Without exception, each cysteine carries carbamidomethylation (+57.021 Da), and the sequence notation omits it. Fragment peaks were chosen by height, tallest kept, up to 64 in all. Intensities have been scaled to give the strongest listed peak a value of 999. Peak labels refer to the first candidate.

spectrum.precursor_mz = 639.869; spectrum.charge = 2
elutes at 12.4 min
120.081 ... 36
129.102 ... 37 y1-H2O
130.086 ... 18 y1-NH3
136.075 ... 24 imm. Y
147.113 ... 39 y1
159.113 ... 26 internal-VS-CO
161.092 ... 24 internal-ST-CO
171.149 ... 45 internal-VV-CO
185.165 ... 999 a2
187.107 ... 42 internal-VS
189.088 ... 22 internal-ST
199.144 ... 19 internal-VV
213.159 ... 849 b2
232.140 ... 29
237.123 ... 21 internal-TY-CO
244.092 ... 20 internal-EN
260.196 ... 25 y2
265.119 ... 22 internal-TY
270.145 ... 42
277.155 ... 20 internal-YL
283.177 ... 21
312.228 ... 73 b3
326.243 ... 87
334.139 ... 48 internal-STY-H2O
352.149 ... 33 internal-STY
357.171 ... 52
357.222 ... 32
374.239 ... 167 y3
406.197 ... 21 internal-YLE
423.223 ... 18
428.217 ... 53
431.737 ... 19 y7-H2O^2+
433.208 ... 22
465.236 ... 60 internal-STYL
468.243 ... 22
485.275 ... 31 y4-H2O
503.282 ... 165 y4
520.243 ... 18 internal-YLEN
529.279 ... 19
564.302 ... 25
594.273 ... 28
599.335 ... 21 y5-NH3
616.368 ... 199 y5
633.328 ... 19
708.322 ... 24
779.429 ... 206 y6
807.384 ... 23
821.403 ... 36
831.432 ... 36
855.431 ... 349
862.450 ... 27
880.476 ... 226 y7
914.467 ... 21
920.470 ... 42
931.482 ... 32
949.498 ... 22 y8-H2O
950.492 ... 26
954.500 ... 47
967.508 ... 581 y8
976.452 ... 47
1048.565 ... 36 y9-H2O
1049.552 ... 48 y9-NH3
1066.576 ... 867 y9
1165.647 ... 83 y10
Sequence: IVVSTYLENLK
Posterior probability: 99%
Modifications: none
Calculated monoisotopic mass: 1277.7231 Da
Bonds covered: 10 of 10
Observed mass: 1277.723 Da
Residues whose order the peaks leave open: none

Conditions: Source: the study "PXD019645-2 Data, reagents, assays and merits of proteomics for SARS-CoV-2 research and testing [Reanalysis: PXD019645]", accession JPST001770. Peptides were produced with trypsin as the protease. What were the spectra measured on? Orbitrap Fusion Lumos.